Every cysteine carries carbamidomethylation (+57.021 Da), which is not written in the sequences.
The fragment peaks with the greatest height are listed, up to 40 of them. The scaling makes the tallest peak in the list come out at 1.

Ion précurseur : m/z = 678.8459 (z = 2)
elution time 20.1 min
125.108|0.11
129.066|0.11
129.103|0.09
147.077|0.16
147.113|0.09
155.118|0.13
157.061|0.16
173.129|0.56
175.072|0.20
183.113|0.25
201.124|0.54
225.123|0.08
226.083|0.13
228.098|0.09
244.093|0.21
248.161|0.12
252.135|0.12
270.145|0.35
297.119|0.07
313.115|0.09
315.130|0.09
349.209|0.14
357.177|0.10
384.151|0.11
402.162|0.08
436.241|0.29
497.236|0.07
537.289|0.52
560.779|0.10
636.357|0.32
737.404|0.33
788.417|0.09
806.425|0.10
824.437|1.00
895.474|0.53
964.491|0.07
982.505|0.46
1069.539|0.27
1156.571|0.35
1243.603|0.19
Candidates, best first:
1. LSSSSASTVTSTTK (secure)
PTMs: none
Molecular formula: C54H97N15O25
Theoretical neutral mass: 1355.6780 Da
Error: -0.6 ppm
Intensity explained: 81%
Cleavages seen: 13 of 13
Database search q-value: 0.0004
From protein: Keratin, type I cytoskeletal 13-like (LOC115575999, A0A671WEC4)
Protein's organism: Sparus aurata
Neutral mass: 1355.677 Da
Fragment assignments: y1-H2O (129.103), internal-SS-CO (147.077), y1 (147.113), internal-SS-H2O (157.061), a2 (173.129), internal-SS (175.072), b2-H2O (183.113), b2 (201.124), y2 (248.161), b3-H2O (270.145), y3 (349.209), b4-H2O (357.177), y4 (436.241), y5 (537.289), y6 (636.357), y7 (737.404), y8-H2O (806.425), y8 (824.437), y9 (895.474), y10-H2O (964.491), y10 (982.505), y11 (1069.539), y12 (1156.571), y13 (1243.603)

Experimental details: Species: Sparus aurata. Sample details: material: skin mucus; treatment: hypoxia. The sample was digested using trypsin. Instrument: Q Exactive.